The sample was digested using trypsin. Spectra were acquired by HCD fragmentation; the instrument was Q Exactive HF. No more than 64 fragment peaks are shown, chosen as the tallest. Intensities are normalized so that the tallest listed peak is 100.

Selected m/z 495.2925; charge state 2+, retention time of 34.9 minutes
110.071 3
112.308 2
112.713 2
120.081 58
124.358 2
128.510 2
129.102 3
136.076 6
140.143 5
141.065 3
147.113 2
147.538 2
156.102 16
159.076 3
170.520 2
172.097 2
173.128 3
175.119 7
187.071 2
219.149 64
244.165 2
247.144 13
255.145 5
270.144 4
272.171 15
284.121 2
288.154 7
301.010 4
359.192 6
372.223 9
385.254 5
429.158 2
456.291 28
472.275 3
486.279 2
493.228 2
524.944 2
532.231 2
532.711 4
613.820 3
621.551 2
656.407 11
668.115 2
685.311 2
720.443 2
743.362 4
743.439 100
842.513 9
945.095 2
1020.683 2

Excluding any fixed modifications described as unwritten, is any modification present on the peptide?
Yes, the following: lactylation on K4.

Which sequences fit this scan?
FVSK[Lactyl]ALPR
Confidence in the match: probable

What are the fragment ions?
120.081 [imm(F)]; 175.119 [y1]; 219.149 [a2]; 247.144 [b2]; 255.145 [y2-NH3]; 270.144 [internal SK[Lactyl]-H2O]; 272.171 [y2]; 288.154 [internal SK[Lactyl]]; 359.192 [internal SK[Lactyl]A]; 372.223 [y6 2+]; 385.254 [y3]; 456.291 [y4]; 472.275 [internal SK[Lactyl]AL]; 656.407 [y5]; 743.439 [y6]; 842.513 [y7]

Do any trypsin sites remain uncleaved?
There are none.

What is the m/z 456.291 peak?
The peak at m/z 456.291 is assigned to y4, which represents the last 4 residues (ALPR), charge 1+.